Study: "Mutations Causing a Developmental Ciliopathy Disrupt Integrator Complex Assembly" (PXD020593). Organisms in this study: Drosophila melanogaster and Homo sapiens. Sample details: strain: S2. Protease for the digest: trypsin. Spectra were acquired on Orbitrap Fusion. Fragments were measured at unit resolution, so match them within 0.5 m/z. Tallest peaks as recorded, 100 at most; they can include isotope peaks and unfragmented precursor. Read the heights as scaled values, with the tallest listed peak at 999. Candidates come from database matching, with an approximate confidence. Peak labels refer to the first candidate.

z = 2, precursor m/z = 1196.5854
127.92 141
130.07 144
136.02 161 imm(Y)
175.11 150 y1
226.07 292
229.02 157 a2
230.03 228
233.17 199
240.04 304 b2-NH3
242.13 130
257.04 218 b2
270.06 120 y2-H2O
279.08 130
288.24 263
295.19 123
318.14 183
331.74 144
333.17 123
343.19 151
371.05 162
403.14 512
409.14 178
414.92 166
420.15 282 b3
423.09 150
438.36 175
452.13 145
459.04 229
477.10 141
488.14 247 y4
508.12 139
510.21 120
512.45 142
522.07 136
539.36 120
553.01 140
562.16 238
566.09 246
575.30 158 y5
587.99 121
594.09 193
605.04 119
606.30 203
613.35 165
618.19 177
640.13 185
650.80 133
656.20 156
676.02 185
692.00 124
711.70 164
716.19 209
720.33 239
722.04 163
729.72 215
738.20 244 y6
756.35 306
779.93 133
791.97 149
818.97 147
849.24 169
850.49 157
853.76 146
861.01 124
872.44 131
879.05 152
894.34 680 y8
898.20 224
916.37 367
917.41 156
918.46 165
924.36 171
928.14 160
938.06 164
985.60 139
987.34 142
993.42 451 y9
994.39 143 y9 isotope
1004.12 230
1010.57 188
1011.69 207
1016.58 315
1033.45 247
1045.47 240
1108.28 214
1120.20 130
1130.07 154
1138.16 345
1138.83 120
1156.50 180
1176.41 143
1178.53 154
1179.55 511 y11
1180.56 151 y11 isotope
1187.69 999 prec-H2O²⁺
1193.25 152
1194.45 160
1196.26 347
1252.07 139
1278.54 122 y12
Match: QQYFGGSQMSVADVGVYSSLIR
Probability: 99%
Also possible: none
Calculated monoisotopic mass: 2391.1529 Da
Precursor error: +1.4 ppm
Explained intensity: 25%
Backbone bonds with an ion: 10 of 21
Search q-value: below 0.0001
Measured neutral mass: 2391.156 Da
Order not shown by the fragments: F4-S10, A12-D13, G15-V16, S19-I21